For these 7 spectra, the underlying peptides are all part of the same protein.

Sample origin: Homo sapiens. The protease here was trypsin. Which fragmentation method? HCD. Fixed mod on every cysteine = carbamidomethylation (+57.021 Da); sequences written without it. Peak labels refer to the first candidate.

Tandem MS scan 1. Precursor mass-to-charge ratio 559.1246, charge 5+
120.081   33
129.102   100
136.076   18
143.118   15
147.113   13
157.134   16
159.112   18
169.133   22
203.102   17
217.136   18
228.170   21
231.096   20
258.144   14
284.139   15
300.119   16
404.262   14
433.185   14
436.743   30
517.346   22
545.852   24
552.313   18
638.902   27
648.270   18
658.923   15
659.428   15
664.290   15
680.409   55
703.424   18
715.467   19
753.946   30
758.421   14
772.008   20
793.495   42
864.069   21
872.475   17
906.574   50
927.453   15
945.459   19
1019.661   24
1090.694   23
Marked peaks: y1 +K at 147.113 | y3 +TR at 404.262 | y4 +L at 517.346 | y5 +Y at 680.409 | y6 +L at 793.495 | y7 +L at 906.574 | y8 +I at 1019.661 | y9 +A at 1090.694 | y9^2 at 545.852 | y11^2 +SV at 638.902 | y12^2 +E at 703.424 | y13^2 +T at 753.946 | b2 +KV at 228.170 | y1-H2O at 129.102 | TE-CO internal at 203.102 | TE internal at 231.096 | SVA internal at 258.144 | imm F at 120.081 | imm Y at 136.076
Peptide call: KVPALKDGDFTLTESVAILLYLTRK
Probability correct: 0.99

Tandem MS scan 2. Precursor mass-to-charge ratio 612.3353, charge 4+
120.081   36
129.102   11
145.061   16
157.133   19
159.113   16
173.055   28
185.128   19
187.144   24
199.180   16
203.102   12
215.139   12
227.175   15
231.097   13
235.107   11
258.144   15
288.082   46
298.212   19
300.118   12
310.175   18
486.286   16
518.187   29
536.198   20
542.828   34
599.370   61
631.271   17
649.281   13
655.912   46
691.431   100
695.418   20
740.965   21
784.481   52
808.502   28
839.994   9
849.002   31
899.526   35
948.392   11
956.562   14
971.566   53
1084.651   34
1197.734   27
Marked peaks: y2 +YK at 310.175 | y5 +TRK at 695.418 | y6 +L at 808.502 | y7 +Y at 971.566 | y7^2 at 486.286 | y8 +L at 1084.651 | y8^2 at 542.828 | y9 +L at 1197.734 | y9^2 at 599.370 | y10^2 +I at 655.912 | y11^2 +A at 691.431 | y12^2 +V at 740.965 | y13^2 +S at 784.481 | y14^2 +E at 849.002 | y15^2 +T at 899.526 | b2 +DG at 173.055 | b3 +D at 288.082 | b5 +FT at 536.198 | b6 +L at 649.281 | y1-H2O at 129.102 | y14-H2O^2 at 839.994 | b5-H2O at 518.187 | b6-H2O at 631.271 | b9-H2O at 948.392 | a2 at 145.061 | AI-CO internal at 157.133 | AI internal at 185.128 | TL-CO internal at 187.144 | IL-CO internal at 199.180 | TE-CO internal at 203.102 | TL internal at 215.139 | IL internal at 227.175 | TE internal at 231.097 | SVA internal at 258.144 | AIL internal at 298.212 | imm F at 120.081
Peptide call: DGDFTLTESVAILLYLTRKYK
Probability correct: 0.99

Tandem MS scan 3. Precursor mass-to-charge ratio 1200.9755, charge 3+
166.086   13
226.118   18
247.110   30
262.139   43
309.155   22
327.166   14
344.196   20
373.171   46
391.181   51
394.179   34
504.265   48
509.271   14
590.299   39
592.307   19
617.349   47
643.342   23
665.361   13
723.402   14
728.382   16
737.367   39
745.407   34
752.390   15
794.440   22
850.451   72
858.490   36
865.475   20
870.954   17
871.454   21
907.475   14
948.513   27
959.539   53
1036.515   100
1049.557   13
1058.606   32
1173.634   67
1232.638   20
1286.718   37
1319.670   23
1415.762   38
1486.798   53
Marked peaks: y2 +DK at 262.139 | y3 +E at 391.181 | y4 +L at 504.265 | y5 +L at 617.349 | y6 +Q at 745.407 | y7 +L at 858.490 | y8 +T at 959.539 | y9 +V at 1058.606 | y10 +D at 1173.634 | y11 +L at 1286.718 | y12 +E at 1415.762 | y13 +A at 1486.798 | b2 +VM(+15.99) at 247.110 | b3 +F at 394.179 | b5 +PV at 590.299 | b6 +F at 737.367 | b7 +L at 850.451 | b8 +G at 907.475 | b9 +E at 1036.515 | b11 +PV at 1232.638 | b12 +S at 1319.670 | y3-H2O at 373.171 | y6-NH3 at 728.382 | PQ internal at 226.118 | PQT-H2O internal at 309.155 | PQT internal at 327.166 | FPV internal at 344.196 | PVSPQ internal at 509.271 | PVFLGE internal at 643.342
Peptide call: VM(+15.99)FPVFLGEPVSPQTLAATLAELDVTLQLLEDK
Probability correct: 0.99

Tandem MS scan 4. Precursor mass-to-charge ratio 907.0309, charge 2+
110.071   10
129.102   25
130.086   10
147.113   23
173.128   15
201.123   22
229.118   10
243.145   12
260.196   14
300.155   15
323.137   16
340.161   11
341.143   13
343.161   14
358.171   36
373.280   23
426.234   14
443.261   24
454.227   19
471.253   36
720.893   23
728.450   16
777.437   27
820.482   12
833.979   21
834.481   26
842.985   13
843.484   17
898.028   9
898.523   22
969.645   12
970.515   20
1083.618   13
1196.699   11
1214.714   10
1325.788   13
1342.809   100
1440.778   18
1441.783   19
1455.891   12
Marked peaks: y1 +K at 147.113 | y2 +I at 260.196 | y3 +L at 373.280 | y8 at 969.645 | y11 +PFE at 1342.809 | y12 +I at 1455.891 | y12^2 at 728.450 | y14^2 +ND at 842.985 | b2 +KN at 243.145 | b3 +D at 358.171 | b4 +I at 471.253 | b12 at 1440.778 | b12^2 at 720.893 | b13^2 +L at 777.437 | b14^2 +I at 833.979 | y1-H2O at 129.102 | y1-NH3 at 130.086 | y11-NH3 at 1325.788 | b3-H2O at 340.161 | b3-NH3 at 341.143 | b4-NH3 at 454.227 | a4 at 443.261 | precursor-H2O^2 at 898.028 | precursor-NH3^2 at 898.523 | DI-CO internal at 201.123 | DI internal at 229.118 | NDI internal at 343.161 | b14^2 M+1 at 834.481 | y14^2 M+1 at 843.484 | b12 M+1 at 1441.783
Peptide call: KNDIPFELRIVDLIK
Probability correct: 0.99

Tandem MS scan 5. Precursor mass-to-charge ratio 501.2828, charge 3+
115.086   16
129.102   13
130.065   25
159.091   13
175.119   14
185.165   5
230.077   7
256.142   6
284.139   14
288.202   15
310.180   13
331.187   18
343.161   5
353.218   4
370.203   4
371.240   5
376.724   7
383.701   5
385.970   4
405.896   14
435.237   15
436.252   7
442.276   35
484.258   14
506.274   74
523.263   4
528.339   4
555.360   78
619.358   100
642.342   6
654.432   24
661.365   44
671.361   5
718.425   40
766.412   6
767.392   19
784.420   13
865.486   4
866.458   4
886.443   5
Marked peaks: y1 +R at 175.119 | y2 +I at 288.202 | y3 +M(+15.99) at 435.237 | y4 +A at 506.274 | y5 +L at 619.358 | y5^2 at 310.180 | y6 +V at 718.425 | b6 at 784.420 | y3-CH4SO at 371.240 | y4-CH4SO at 442.276 | y5-CH4SO at 555.360 | y6-CH4SO at 654.432 | b3-NH3 at 353.218 | b4-NH3 at 484.258 | b6-NH3 at 767.392 | b7-NH3 at 866.458 | PW-CO internal at 256.142 | PW internal at 284.139 | imm W at 159.091
Peptide call: QKLMPWVLAM(+15.99)IR
Probability correct: 0.99

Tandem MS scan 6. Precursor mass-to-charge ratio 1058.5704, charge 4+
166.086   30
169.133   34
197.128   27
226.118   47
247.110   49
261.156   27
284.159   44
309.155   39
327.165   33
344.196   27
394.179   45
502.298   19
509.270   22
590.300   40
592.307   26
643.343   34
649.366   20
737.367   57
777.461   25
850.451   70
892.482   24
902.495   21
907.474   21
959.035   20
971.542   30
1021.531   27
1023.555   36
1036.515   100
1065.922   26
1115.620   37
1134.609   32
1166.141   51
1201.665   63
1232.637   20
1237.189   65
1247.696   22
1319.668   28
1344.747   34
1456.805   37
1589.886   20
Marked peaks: y2 +NK at 261.156 | y4 +LQ at 502.298 | y5 +F at 649.366 | y6 +K at 777.461 | y7 +D at 892.482 | y8 +E at 1021.531 | y9 +L at 1134.609 | y10 +L at 1247.696 | y13 +TLQ at 1589.886 | y15^2 +DV at 902.495 | y16^2 +L at 959.035 | y17^2 +E at 1023.555 | y19^2 +LA at 1115.620 | y20^2 +T at 1166.141 | y21^2 +A at 1201.665 | y22^2 +A at 1237.189 | y26^2 at 1456.805 | y26^3 at 971.542 | y29^3 +PVS at 1065.922 | b2 +VM(+15.99) at 247.110 | b3 +F at 394.179 | b5 +PV at 590.300 | b6 +F at 737.367 | b7 +L at 850.451 | b8 +G at 907.474 | b9 +E at 1036.515 | b11 +PV at 1232.637 | b12 +S at 1319.668 | PV-CO internal at 169.133 | PV internal at 197.128 | PQ internal at 226.118 | PVS internal at 284.159 | PQT-H2O internal at 309.155 | PQT internal at 327.165 | FPV internal at 344.196 | PVSPQ internal at 509.270 | PVFLGE internal at 643.343
Peptide call: VM(+15.99)FPVFLGEPVSPQTLAATLAELDVTLQLLEDKFLQNK
Probability correct: 0.99

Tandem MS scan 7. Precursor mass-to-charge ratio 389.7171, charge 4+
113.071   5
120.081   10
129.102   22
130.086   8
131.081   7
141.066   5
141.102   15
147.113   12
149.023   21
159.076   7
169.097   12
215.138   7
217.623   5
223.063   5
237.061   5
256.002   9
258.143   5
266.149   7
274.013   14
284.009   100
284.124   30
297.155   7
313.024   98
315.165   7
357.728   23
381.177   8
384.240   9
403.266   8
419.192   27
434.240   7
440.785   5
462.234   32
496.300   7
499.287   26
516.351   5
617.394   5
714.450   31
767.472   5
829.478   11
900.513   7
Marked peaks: y1 +K at 147.113 | y3 +KQ at 403.266 | y4 +I at 516.351 | y5 +T at 617.394 | y6 +P at 714.450 | y6^2 at 357.728 | y7 +D at 829.478 | y8 +A at 900.513 | y9^2 +P at 499.287 | b3 +AKD at 315.165 | b4 +F at 462.234 | y1-H2O at 129.102 | y1-NH3 at 130.086 | y2-NH3 at 258.143 | b3-H2O at 297.155 | a4 at 434.240 | PPA internal at 266.149 | PAD internal at 284.124 | PPAD internal at 381.177 | imm F at 120.081
Peptide call: AKDFPPADPTIKQK
Probability correct: 0.99

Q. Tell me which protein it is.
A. Glutathione S-transferase theta-1 (GSTT1, P30711).

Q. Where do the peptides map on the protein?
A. KNDIPFELRIVDLIK (23-37), KVPALKDGDFTLTESVAILLYLTRK (53-77), DGDFTLTESVAILLYLTRKYK (59-79), VMFPVFLGEPVSPQTLAATLAELDVTLQLLEDK (118-150), VMFPVFLGEPVSPQTLAATLAELDVTLQLLEDKFLQNK (118-155), AKDFPPADPTIKQK (217-230), QKLMPWVLAMIR (229-240).

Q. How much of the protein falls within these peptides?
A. 104/240 residues (43%).